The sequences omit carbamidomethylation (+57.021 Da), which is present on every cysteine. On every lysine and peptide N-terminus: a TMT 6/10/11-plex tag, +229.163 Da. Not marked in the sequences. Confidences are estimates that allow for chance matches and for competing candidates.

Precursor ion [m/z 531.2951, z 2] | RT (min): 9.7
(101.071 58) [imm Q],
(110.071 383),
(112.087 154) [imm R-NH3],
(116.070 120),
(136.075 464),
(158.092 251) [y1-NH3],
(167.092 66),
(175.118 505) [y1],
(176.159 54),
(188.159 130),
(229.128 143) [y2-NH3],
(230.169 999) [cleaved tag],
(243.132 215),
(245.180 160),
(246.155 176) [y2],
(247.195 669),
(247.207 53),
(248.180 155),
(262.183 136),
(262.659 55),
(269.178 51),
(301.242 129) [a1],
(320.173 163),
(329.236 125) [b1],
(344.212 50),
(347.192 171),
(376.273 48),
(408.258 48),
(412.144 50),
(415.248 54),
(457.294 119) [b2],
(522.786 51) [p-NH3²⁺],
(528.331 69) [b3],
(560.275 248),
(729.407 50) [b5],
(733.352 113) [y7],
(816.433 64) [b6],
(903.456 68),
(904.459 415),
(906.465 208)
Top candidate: VQASNSAR
Reliability: 0.99
Lower-ranked matches: none
PTMs: only the fixed ones
Formula: C40[13C]4H77N14[15N]O15
Explained intensity: 42%
Observed mass: 1060.576 Da
Stretches of unproven order: S4-N5

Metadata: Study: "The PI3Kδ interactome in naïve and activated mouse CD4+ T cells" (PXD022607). The sample comes from Mus musculus. Sample conditions: material: CD4+ T cell blasts; extract: streptavidin affinity purification; mixed: p110δ-AviTag vs control pull-down, unstimulated vs TCR-stimulated. Enzyme used for proteolysis: trypsin. Fragmentation: HCD; instrument: Q Exactive Plus.